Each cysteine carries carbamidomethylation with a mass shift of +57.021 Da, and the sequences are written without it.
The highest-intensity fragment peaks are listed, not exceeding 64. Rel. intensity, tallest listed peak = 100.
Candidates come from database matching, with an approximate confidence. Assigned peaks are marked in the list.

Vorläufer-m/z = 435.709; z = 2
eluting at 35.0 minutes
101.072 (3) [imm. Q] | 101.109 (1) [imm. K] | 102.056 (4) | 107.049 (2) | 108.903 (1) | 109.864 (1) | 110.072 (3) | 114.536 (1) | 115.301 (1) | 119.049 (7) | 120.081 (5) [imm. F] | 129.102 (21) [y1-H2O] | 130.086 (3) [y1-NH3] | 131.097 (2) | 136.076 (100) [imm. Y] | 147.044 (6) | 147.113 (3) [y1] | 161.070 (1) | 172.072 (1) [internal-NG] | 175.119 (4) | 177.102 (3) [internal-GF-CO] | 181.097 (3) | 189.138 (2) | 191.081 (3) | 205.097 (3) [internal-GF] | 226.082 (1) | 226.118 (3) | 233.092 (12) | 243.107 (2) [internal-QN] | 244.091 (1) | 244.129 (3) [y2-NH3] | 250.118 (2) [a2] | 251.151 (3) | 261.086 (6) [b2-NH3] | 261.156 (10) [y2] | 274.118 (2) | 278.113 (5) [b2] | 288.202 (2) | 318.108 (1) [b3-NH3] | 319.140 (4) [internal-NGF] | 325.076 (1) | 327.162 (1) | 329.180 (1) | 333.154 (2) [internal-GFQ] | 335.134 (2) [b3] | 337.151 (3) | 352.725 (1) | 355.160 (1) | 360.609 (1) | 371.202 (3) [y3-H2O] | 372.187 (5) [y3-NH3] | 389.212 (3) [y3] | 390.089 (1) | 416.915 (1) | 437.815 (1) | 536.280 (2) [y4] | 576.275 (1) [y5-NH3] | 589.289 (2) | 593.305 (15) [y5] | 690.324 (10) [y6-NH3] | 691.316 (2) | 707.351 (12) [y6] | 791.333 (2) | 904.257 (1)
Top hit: YNGFQNK
Match confidence: confident
PTMs: none
Molecular formula: C39H55N11O12
Calculated mass: 869.4032 Da
Share of listed intensity explained: 73%
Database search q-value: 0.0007
Precursor neutral mass: 869.403 Da
Order not shown by the fragments: none

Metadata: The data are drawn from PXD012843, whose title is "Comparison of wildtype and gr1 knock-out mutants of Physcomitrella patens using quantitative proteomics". The sample analysed here came from Physcomitrium patens. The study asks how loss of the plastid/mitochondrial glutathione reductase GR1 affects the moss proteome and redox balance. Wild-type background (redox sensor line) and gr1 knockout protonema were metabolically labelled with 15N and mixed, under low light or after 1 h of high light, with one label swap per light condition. Sample details: material: protonema; treatment: high light; time: 1 h; mixed genotypes: wild type background (plastid roGFP2 sensor line) and gr1 knockout. For digestion, trypsin was used. Instrument used: Q Exactive. Fragmentation used: HCD.